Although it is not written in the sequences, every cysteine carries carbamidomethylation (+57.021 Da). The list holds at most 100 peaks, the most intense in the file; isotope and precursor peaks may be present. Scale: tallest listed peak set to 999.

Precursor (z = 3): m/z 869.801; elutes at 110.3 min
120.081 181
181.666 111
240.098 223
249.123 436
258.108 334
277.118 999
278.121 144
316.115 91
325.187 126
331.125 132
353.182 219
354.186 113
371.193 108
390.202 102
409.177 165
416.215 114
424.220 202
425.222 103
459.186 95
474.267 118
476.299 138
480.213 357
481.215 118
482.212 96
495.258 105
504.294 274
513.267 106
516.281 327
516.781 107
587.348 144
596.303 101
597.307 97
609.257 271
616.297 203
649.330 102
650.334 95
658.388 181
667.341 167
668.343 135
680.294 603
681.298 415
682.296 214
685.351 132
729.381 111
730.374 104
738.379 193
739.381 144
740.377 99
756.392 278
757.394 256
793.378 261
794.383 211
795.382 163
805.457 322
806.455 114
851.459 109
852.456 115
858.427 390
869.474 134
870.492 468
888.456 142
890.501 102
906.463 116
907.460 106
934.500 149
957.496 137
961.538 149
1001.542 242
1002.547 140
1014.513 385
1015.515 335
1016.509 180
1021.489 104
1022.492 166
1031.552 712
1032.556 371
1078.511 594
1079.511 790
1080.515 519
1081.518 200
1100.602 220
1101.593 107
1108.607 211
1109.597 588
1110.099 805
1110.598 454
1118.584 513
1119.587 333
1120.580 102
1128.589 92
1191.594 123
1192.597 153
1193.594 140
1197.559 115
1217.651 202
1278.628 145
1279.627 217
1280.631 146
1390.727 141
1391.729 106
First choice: FEIPVVAHPTDALVSPEFAIELGR 0.99
PTMs: none; Molecular formula: C121H187N29O35; Monoisotopic mass: 2606.3744 Da; Intensity explained: 35%; Measured neutral mass: 2606.381 Da; Residues whose order the peaks leave open: F1-E2, P4-L13, E21-R24
Identified fragments:
277.12	b(2)
1110.10	y(21)^2 M+1
1031.55	y(9)
1109.60	y(21)^2
1118.58	y(10)
1110.60	y(21)^2 M+2
249.12	a(2)
1032.56	y(9) M+1
1119.59	y(10) M+1
516.28	y(9)^2
805.46	y(7)
504.29	PVVAH internal
1217.65	y(11)
120.08	imm(F)
658.39	y(6)
934.50	y(8)
278.12	b(2) M+1
587.35	y(5)
1390.73	b(13)
474.27	y(4)
806.46	y(7) M+1
516.78	y(9)^2 M+1
1391.73	b(13) M+1
390.20	b(3)
Probable co-eluting peptide: EQIAATAAISAGDQSIGDLIAEAM[Oxidation]DK, 3+, precursor 869.09. Ions: b(2) 258.11, b(3) 371.19, y(3) 409.18, y(4) 480.21, b(5) 513.27, y(5) 609.26, y(6) 680.29, b(7) 685.35, b(8) 756.39, y(7) 793.38, b(9) 869.47, y(8) 906.46, y(9) 1021.49, y(10) 1078.51, y(11) 1191.59, y(12) 1278.63

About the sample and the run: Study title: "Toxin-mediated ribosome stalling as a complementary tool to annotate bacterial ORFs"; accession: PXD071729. Sample organism: Mycobacterium tuberculosis H37Rv. Enzyme: trypsin. Measurements were performed with Orbitrap Eclipse as the instrument.